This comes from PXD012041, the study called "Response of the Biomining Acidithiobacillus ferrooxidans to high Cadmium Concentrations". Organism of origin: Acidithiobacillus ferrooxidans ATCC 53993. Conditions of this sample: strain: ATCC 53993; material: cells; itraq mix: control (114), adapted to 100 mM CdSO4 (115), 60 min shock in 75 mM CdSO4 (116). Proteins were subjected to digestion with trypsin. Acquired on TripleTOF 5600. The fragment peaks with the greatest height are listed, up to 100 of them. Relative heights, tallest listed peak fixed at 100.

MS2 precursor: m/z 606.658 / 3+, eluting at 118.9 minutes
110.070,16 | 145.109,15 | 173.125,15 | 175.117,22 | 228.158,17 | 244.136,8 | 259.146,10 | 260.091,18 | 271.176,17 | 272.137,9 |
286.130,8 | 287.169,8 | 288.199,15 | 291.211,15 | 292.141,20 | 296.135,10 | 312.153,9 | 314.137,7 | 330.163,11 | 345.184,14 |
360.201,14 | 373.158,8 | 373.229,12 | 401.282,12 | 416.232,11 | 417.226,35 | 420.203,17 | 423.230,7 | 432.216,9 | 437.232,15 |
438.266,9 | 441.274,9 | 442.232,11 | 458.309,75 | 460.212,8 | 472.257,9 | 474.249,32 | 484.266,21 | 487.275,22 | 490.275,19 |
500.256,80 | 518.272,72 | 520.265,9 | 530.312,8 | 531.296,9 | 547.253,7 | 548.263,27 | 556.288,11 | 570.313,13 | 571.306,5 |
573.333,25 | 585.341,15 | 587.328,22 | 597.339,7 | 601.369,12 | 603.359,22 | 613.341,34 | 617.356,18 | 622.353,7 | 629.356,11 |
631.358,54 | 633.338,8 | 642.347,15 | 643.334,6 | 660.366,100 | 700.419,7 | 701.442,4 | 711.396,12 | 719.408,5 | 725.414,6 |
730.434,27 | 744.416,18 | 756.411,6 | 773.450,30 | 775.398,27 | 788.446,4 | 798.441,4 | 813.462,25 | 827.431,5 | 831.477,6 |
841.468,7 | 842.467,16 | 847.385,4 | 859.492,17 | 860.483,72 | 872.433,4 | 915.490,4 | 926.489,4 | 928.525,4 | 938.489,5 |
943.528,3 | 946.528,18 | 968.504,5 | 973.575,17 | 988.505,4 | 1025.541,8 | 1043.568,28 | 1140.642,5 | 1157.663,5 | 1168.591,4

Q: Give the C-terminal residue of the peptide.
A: Arginine, i.e. R.

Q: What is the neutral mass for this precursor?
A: The expression (m/z − 1.00728) × 3 evaluates to 1816.952 Da.

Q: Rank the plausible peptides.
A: [+144.1021]-M[+15.9949]QQLNPSEISELIR 0.99

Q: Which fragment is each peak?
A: 145.109 -> intact tag | 175.117 -> y1 | 271.176 -> y2-NH3 | 288.199 -> y2 | 292.141 -> b1 | 401.282 -> y3 | 420.203 -> b2 | 520.265 -> a3 | 548.263 -> b3 | 570.313 -> y10-H2O^2+ | 597.339 -> b4-CH4SO | 617.356 -> y5 | 643.334 -> b4-H2O | 730.434 -> y6 | 775.398 -> b5 | 841.468 -> y7-H2O | 842.467 -> y7-NH3 | 859.492 -> y7 | 872.433 -> b6 | 928.525 -> y8-H2O | 946.528 -> y8 | 1025.541 -> y9-H2O | 1043.568 -> y9

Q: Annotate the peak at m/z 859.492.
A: m/z 859.492 corresponds to y7, i.e. the last 7 residues (EISELIR), charge 1+.